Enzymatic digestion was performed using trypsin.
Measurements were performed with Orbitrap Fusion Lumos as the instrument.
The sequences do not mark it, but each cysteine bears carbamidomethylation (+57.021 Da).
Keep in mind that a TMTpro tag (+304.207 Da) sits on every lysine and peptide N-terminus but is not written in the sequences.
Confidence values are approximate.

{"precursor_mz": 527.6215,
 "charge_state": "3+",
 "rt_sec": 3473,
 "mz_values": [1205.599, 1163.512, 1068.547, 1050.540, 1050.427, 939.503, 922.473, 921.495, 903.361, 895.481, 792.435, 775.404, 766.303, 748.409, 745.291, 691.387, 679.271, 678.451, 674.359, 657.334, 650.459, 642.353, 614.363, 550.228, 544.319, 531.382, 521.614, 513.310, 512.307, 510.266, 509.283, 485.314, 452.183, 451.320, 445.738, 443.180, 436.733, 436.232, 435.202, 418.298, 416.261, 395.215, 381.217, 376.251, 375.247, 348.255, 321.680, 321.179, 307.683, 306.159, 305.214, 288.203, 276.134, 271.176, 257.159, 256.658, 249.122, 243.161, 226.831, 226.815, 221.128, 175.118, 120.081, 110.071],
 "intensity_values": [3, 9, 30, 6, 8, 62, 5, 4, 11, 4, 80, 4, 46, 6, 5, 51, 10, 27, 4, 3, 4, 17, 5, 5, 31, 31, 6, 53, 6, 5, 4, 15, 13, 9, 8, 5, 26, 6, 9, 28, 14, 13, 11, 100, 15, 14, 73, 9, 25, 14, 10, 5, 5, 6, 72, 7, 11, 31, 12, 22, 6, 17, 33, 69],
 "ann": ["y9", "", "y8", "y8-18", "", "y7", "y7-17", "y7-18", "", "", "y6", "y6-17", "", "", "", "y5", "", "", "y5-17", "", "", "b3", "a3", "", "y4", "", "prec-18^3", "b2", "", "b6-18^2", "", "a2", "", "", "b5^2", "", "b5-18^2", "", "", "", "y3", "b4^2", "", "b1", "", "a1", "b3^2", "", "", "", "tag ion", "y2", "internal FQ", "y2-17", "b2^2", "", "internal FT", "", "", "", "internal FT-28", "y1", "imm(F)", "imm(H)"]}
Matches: {"AHEFTFQQLR": "99%"}
Modified residues: only the fixed ones
Calculated mass: 1579.8432 Da
Precursor mass error: -0.3 ppm
Matched intensity: 69%
Bond coverage: 9 of 9
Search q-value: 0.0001
Order taken from the database: none
Further peaks fit a co-eluting peptide: IIFHSEDEMR/3 at m/z 527.61, with y2 306.159 | y3 435.202 | b2 531.382 | y4 550.228 | b3 678.451 | y5 679.271 | y6 766.303 | y7 903.361 | y8 1050.427 | y9 1163.512